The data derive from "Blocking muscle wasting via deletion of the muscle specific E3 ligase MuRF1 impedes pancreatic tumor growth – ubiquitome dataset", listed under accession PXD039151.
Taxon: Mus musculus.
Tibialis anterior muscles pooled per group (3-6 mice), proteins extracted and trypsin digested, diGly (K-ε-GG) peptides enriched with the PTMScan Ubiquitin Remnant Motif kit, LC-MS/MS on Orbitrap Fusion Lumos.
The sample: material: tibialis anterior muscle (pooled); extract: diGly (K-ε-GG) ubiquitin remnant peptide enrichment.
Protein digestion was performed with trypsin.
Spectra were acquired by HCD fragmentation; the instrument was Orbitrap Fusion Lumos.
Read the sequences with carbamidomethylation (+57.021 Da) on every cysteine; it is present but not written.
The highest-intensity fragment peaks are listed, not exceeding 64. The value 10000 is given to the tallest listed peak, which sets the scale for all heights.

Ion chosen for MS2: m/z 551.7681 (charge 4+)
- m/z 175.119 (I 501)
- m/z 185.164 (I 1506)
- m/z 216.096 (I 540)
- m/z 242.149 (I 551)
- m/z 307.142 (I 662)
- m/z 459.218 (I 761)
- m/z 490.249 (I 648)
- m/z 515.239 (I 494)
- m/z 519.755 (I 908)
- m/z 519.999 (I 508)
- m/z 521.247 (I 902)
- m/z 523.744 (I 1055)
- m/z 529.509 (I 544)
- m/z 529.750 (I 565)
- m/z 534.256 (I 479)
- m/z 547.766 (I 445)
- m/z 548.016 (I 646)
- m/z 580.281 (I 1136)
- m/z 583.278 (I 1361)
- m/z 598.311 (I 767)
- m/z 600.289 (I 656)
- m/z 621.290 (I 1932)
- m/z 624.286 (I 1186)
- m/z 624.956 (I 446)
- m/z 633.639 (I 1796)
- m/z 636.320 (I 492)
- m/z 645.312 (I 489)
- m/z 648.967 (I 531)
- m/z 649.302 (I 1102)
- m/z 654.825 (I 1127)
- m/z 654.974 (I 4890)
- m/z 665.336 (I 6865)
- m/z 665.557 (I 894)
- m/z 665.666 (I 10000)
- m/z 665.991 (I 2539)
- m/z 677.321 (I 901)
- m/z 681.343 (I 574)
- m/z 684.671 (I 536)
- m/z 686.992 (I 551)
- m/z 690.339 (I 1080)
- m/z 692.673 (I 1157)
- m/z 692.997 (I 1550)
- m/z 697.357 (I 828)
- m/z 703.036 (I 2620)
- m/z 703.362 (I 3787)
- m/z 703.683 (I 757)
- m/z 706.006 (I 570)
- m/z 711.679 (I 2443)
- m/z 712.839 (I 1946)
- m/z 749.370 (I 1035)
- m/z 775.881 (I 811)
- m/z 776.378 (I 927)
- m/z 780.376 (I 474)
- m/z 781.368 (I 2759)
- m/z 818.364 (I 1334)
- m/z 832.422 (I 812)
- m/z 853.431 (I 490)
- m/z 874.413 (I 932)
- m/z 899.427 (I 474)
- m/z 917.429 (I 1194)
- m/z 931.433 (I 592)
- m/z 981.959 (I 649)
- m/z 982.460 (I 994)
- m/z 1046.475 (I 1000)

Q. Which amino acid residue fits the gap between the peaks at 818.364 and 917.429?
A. The spacing of 99.065 matches valine (V), whose residue mass is 99.068.

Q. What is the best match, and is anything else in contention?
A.
1. AGLTNWHAGHIEVGHGM[+15.9949]ICK 99%

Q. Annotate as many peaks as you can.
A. 242.149 is b_3; 307.142 is y_2; 459.218 is y_8²⁺; 519.755 is y_18⁴⁺; 521.247 is y_14³⁺; 523.744 is y_9²⁺; 580.281 is y_10²⁺; 583.278 is y_15³⁺; 621.290 is y_16³⁺; 624.286 is y_5; 654.974 is y_17³⁺; 677.321 is y_12²⁺; 692.673 is y_18³⁺; 711.679 is y_19³⁺; 712.839 is y_13²⁺; 749.370 is y_14-CH4SO²⁺; 780.376 is b_7; 781.368 is y_14²⁺; 818.364 is y_7; 853.431 is y_8-CH4SO; 874.413 is y_15²⁺; 899.427 is y_16-CH4SO²⁺; 917.429 is y_8; 931.433 is y_16²⁺; 981.959 is y_17²⁺; 982.460 is y_17²⁺ iso1; 1046.475 is y_9